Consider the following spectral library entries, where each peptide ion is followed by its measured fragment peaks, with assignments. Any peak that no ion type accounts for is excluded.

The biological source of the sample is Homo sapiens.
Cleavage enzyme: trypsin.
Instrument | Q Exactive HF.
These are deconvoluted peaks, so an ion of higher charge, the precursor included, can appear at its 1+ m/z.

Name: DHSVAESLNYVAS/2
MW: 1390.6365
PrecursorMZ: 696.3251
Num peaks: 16
159.077 12 y2-H2O
177.087 17 y2
253.093 20 b2
340.125 14 b3
411.193 13 b8-H2O^2
421.182 10 b4-H2O
510.230 11 b5
558.748 16 b10^2
639.267 30 b6
708.293 29 b7-H2O
726.305 26 b7
821.375 36 b8-H2O
839.382 29 b8
953.429 100 b9
1098.492 11 b10-H2O
1116.490 42 b10
Confidence in the match: high

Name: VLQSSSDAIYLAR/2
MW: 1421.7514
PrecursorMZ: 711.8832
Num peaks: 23
158.093 3 y1-NH3
175.119 16 y1
185.165 45 a2
198.087 7 int QS-H2O
213.160 17 b2
216.097 6 int QS
229.130 4 y2-NH3
242.149 12 int LQ
246.156 7 y2
341.219 8 b3
359.238 11 y3
361.136 3 int SSDA
505.282 3 y4-NH3
522.303 36 y4
635.387 20 y5
706.424 47 y6
821.445 20 y7
908.481 33 y8
995.512 48 y9
1064.529 5 b10
1082.547 100 y10
1192.593 31 y11-H2O
1210.608 21 y11
Confidence in the match: high

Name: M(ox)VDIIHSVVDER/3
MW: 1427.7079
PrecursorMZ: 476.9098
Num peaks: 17
175.119 21 y1
201.123 11 int DI-CO
219.116 26 a2
229.118 8 int DI
251.151 8 int IH
304.161 100 y2
411.223 6 b4-CH4SO
412.206 10 y7-H2O^2
419.187 8 y3
421.210 11 y7^2
518.255 13 y4
524.308 8 b5-CH4SO
617.319 16 y5
661.366 15 b6-CH4SO
704.354 57 y6
841.412 25 y7
954.494 7 y8
Confidence in the match: high

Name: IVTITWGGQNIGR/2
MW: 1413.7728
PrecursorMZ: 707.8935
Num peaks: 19
159.091 13 imm(W)
173.127 15 int VT-CO
175.119 50 y1
183.113 12 int VT-H2O
185.165 88 a2
187.143 31 int TI-CO
201.124 21 int VT
213.159 56 b2
215.139 38 int TI
228.135 17 int NI
296.198 29 b3-H2O
314.207 18 b3
328.198 12 y3-NH3
458.236 19 int ITWG
701.371 68 y7
887.450 49 y8
988.492 100 y9
1101.565 18 y10
1202.619 49 y11
Confidence in the match: high

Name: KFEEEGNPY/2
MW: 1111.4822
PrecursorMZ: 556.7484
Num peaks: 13
182.082 3 y1
276.170 4 b2
277.118 4 int FE
279.134 100 y2
387.200 5 b3-H2O
405.214 4 b3
534.258 3 b4
663.295 5 b5
702.306 8 b6-H2O
720.319 9 b6
816.352 5 b7-H2O
817.337 21 b7-NH3
834.363 24 b7
Confidence in the match: high